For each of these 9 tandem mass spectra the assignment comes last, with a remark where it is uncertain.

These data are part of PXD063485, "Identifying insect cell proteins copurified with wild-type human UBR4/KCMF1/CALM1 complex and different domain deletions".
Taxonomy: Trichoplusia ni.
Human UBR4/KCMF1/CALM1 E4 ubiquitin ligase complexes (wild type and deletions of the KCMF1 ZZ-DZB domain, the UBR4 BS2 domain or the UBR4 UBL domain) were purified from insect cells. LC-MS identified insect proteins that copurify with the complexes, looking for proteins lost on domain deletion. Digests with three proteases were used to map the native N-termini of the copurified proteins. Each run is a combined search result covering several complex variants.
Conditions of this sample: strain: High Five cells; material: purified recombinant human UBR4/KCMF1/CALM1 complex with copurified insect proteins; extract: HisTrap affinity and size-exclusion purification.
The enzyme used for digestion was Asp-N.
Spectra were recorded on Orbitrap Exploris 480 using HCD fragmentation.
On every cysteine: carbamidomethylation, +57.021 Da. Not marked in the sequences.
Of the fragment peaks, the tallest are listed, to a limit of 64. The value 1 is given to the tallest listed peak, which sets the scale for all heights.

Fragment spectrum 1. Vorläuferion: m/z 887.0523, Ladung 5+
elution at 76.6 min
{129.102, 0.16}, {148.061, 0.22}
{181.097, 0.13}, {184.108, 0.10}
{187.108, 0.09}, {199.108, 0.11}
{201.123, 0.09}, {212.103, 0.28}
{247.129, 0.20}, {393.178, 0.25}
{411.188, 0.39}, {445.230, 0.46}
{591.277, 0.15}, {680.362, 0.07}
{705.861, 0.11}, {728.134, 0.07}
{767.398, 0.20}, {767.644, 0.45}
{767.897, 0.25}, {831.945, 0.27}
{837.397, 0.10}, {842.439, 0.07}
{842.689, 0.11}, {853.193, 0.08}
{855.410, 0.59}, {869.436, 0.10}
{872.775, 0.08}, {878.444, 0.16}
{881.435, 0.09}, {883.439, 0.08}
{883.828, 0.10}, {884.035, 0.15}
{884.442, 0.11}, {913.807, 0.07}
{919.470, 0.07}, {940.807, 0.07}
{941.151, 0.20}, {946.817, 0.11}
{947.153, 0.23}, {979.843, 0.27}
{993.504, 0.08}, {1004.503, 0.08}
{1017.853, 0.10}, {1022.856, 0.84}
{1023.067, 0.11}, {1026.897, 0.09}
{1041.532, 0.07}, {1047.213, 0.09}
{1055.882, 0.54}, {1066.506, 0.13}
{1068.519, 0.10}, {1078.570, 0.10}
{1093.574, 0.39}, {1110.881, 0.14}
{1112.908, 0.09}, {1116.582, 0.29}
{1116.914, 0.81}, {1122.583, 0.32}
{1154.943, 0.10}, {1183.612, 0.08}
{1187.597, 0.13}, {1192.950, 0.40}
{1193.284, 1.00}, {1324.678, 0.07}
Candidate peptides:
#1 DRTPLPHHQPLRVDTREPVNQYSTVEVLSPNPPSEPTVE	probable
Theoretical neutral mass: 4430.2255 Da
Protein: Uncharacterized protein LOC113495989 isoform X1 (LOC113495989, A0A7E5VRB3)
Residues whose order the peaks leave open: D1-D14, T15-T24, P32-E35, P36-T37
Assignments:
{129.102, 0.16} "?", {148.061, 0.22} "y1"
{181.097, 0.13} "?", {184.108, 0.10} "?"
{187.108, 0.09} "?", {199.108, 0.11} "?"
{201.123, 0.09} "?", {212.103, 0.28} "?"
{247.129, 0.20} "y2", {393.178, 0.25} "?"
{411.188, 0.39} "internal-PPSE", {445.230, 0.46} "y4"
{591.277, 0.15} "?", {680.362, 0.07} "?"
{705.861, 0.11} "?", {728.134, 0.07} "?"
{767.398, 0.20} "?", {767.644, 0.45} "?"
{767.897, 0.25} "?", {831.945, 0.27} "b14^2"
{837.397, 0.10} "y8-H2O", {842.439, 0.07} "?"
{842.689, 0.11} "?", {853.193, 0.08} "?"
{855.410, 0.59} "y8", {869.436, 0.10} "?"
{872.775, 0.08} "?", {878.444, 0.16} "?"
{881.435, 0.09} "?", {883.439, 0.08} "?"
{883.828, 0.10} "?", {884.035, 0.15} "?"
{884.442, 0.11} "?", {913.807, 0.07} "?"
{919.470, 0.07} "?", {940.807, 0.07} "?"
{941.151, 0.20} "?", {946.817, 0.11} "b24^3"
{947.153, 0.23} "b24^3+i", {979.843, 0.27} "b25^3"
{993.504, 0.08} "?", {1004.503, 0.08} "?"
{1017.853, 0.10} "?", {1022.856, 0.84} "b26^3"
{1023.067, 0.11} "?", {1026.897, 0.09} "?"
{1041.532, 0.07} "?", {1047.213, 0.09} "?"
{1055.882, 0.54} "b27^3", {1066.506, 0.13} "y10"
{1068.519, 0.10} "?", {1078.570, 0.10} "?"
{1093.574, 0.39} "b28^3", {1110.881, 0.14} "?"
{1112.908, 0.09} "?", {1116.582, 0.29} "?"
{1116.914, 0.81} "?", {1122.583, 0.32} "b29^3"
{1154.943, 0.10} "b30^3", {1183.612, 0.08} "?"
{1187.597, 0.13} "?", {1192.950, 0.40} "b31^3"
{1193.284, 1.00} "b31^3+i", {1324.678, 0.07} "?"

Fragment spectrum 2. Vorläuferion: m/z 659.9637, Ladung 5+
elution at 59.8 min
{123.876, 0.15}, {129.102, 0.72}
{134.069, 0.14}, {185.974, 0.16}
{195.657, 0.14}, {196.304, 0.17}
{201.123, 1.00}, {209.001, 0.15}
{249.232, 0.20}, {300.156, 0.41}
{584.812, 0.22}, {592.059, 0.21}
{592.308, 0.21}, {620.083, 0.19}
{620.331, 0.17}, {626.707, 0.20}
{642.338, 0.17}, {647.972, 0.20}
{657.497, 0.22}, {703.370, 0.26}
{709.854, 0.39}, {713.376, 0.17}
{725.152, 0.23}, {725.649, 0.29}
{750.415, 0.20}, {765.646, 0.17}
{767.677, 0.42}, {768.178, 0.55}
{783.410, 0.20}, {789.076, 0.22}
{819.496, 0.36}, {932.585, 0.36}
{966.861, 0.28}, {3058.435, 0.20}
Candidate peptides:
#1 DIAVKDMSSRLSDSKNKTHHLITQTTKLK	possible
Assignments:
{123.876, 0.15} "?", {129.102, 0.72} "y1-H2O"
{134.069, 0.14} "?", {185.974, 0.16} "?"
{195.657, 0.14} "?", {196.304, 0.17} "?"
{201.123, 1.00} "a2", {209.001, 0.15} "?"
{249.232, 0.20} "?", {300.156, 0.41} "b3"
{584.812, 0.22} "?", {592.059, 0.21} "?"
{592.308, 0.21} "?", {620.083, 0.19} "?"
{620.331, 0.17} "?", {626.707, 0.20} "y16^3"
{642.338, 0.17} "b6", {647.972, 0.20} "?"
{657.497, 0.22} "?", {703.370, 0.26} "?"
{709.854, 0.39} "b13^2", {713.376, 0.17} "?"
{725.152, 0.23} "?", {725.649, 0.29} "?"
{750.415, 0.20} "?", {765.646, 0.17} "?"
{767.677, 0.42} "?", {768.178, 0.55} "?"
{783.410, 0.20} "?", {789.076, 0.22} "?"
{819.496, 0.36} "y7", {932.585, 0.36} "y8"
{966.861, 0.28} "?", {3058.435, 0.20} "?"

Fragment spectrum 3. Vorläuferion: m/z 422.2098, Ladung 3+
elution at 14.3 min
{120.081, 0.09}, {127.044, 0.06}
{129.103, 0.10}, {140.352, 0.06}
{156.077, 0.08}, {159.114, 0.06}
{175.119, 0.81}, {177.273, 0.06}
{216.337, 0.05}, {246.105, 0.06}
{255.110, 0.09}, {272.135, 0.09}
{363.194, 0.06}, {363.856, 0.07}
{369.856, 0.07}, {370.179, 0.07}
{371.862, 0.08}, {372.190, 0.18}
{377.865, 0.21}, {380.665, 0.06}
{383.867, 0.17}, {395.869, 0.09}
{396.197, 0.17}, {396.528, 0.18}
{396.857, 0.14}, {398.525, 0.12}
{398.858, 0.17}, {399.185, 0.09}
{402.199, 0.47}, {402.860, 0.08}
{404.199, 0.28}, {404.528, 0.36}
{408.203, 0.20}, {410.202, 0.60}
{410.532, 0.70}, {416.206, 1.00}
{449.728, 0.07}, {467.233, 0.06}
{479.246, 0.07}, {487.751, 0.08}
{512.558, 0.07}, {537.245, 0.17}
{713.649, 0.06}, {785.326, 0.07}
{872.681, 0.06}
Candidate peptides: no peptide assigned

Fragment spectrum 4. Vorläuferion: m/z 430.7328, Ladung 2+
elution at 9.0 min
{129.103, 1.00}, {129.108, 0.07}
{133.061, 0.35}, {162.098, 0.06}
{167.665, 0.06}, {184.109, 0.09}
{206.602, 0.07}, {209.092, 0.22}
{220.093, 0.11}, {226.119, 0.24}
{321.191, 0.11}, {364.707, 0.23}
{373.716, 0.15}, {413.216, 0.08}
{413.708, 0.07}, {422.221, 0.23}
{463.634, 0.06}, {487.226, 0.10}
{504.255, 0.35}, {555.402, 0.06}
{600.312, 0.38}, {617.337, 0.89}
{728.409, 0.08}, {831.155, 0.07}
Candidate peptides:
#1 DKLRQSN	likely
Assignments:
{129.103, 1.00} "?", {129.108, 0.07} "?"
{133.061, 0.35} "y1", {162.098, 0.06} "?"
{167.665, 0.06} "?", {184.109, 0.09} "?"
{206.602, 0.07} "?", {209.092, 0.22} "?"
{220.093, 0.11} "y2", {226.119, 0.24} "b2-H2O"
{321.191, 0.11} "b5^2", {364.707, 0.23} "b6^2"
{373.716, 0.15} "?", {413.216, 0.08} "?"
{413.708, 0.07} "?", {422.221, 0.23} "precursor-NH3^2"
{463.634, 0.06} "?", {487.226, 0.10} "y4-NH3"
{504.255, 0.35} "y4", {555.402, 0.06} "?"
{600.312, 0.38} "y5-NH3", {617.337, 0.89} "y5"
{728.409, 0.08} "b6", {831.155, 0.07} "?"

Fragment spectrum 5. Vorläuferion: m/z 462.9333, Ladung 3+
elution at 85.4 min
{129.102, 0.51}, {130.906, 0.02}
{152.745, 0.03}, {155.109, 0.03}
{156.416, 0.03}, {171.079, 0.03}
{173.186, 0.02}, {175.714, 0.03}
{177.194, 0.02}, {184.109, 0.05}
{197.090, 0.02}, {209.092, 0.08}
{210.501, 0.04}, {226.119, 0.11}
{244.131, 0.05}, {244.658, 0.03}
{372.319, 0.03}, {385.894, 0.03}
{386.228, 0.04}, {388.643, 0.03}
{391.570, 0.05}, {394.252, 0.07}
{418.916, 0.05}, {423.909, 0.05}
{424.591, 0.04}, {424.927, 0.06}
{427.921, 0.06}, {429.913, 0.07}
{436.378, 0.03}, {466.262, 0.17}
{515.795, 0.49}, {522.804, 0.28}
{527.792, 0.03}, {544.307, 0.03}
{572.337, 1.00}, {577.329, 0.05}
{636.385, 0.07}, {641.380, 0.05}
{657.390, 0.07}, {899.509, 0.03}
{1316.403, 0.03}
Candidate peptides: no confident match

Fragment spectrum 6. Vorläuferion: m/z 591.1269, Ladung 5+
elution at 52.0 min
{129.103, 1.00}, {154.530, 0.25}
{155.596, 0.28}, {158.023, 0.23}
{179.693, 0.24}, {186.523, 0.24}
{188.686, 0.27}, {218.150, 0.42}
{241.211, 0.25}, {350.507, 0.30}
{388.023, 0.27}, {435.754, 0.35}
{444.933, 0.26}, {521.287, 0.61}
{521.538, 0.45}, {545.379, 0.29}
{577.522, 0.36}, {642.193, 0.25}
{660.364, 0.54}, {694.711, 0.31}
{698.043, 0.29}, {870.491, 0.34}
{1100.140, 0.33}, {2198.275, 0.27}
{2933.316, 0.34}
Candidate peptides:
#1 DILGTSAVLINDLKQKRLKDYTFNW	possible
Assignments:
{129.103, 1.00} "?", {154.530, 0.25} "?"
{155.596, 0.28} "?", {158.023, 0.23} "?"
{179.693, 0.24} "?", {186.523, 0.24} "?"
{188.686, 0.27} "?", {218.150, 0.42} "?"
{241.211, 0.25} "?", {350.507, 0.30} "?"
{388.023, 0.27} "?", {435.754, 0.35} "?"
{444.933, 0.26} "?", {521.287, 0.61} "?"
{521.538, 0.45} "?", {545.379, 0.29} "?"
{577.522, 0.36} "?", {642.193, 0.25} "?"
{660.364, 0.54} "?", {694.711, 0.31} "y16^3"
{698.043, 0.29} "?", {870.491, 0.34} "b9"
{1100.140, 0.33} "?", {2198.275, 0.27} "?"
{2933.316, 0.34} "?"

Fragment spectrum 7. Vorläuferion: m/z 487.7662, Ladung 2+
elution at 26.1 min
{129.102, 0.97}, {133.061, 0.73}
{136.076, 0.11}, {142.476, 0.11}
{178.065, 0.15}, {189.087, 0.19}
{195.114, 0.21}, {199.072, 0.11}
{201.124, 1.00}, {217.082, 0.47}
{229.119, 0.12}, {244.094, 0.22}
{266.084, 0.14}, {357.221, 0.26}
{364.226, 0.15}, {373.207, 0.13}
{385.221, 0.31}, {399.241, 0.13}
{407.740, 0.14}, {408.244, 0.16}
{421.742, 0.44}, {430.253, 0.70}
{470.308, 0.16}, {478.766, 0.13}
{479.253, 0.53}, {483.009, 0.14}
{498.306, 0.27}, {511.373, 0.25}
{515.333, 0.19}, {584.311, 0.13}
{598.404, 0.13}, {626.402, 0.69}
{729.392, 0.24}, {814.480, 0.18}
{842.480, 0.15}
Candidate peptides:
#1 DLRIKSEN	confident
Theoretical neutral mass: 973.5193 Da
Protein: Zinc finger protein chinmo-like isoform X1 (LOC113493138, A0A7E5VES0)
Residues whose order the peaks leave open: none
Assignments:
{129.102, 0.97} "?", {133.061, 0.73} "y1"
{136.076, 0.11} "?", {142.476, 0.11} "?"
{178.065, 0.15} "?", {189.087, 0.19} "internal-SE-CO"
{195.114, 0.21} "?", {199.072, 0.11} "internal-SE-H2O"
{201.124, 1.00} "a2", {217.082, 0.47} "internal-SE"
{229.119, 0.12} "b2", {244.094, 0.22} "y2-H2O"
{266.084, 0.14} "?", {357.221, 0.26} "b6^2"
{364.226, 0.15} "?", {373.207, 0.13} "?"
{385.221, 0.31} "b3", {399.241, 0.13} "?"
{407.740, 0.14} "?", {408.244, 0.16} "?"
{421.742, 0.44} "b7^2", {430.253, 0.70} "y7^2"
{470.308, 0.16} "a4", {478.766, 0.13} "precursor-H2O^2"
{479.253, 0.53} "precursor-NH3^2", {483.009, 0.14} "?"
{498.306, 0.27} "b4", {511.373, 0.25} "internal-LRIK"
{515.333, 0.19} "?", {584.311, 0.13} "?"
{598.404, 0.13} "a5", {626.402, 0.69} "b5"
{729.392, 0.24} "y6-NH3", {814.480, 0.18} "a7"
{842.480, 0.15} "b7"

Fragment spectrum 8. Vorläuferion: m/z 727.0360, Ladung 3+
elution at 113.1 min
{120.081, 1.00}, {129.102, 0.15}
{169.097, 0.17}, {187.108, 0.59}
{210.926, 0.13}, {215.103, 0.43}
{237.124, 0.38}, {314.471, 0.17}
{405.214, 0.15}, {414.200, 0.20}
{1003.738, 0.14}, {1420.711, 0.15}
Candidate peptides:
#1 DVAGALQCYTRAIQINPAFA	possible
Assignments:
{120.081, 1.00} "imm. F", {129.102, 0.15} "?"
{169.097, 0.17} "internal-PA", {187.108, 0.59} "a2"
{210.926, 0.13} "?", {215.103, 0.43} "b2"
{237.124, 0.38} "y2", {314.471, 0.17} "?"
{405.214, 0.15} "y4", {414.200, 0.20} "b5"
{1003.738, 0.14} "?", {1420.711, 0.15} "?"

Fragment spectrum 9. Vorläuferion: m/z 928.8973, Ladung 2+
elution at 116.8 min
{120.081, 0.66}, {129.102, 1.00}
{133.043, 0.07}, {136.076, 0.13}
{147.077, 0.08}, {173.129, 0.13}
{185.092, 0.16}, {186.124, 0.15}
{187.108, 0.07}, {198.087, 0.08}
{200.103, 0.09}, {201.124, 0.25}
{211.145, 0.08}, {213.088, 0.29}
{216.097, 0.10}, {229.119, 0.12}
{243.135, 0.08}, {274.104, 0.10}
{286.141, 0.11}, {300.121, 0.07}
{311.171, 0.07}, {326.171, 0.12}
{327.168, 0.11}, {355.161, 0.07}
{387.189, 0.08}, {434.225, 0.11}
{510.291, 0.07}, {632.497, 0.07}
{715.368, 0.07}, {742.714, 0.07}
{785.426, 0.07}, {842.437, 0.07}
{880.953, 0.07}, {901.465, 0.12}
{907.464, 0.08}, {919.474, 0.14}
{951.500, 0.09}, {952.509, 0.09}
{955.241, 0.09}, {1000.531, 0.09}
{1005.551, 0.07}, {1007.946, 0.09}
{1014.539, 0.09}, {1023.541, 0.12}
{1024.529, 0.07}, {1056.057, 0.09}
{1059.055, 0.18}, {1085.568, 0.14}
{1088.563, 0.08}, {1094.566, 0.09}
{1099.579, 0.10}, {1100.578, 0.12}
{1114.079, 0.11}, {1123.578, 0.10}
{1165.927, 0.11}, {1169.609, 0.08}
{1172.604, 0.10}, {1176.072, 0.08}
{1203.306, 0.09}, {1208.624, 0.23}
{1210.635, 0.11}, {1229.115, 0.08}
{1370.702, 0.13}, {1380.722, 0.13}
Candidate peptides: no peptide assigned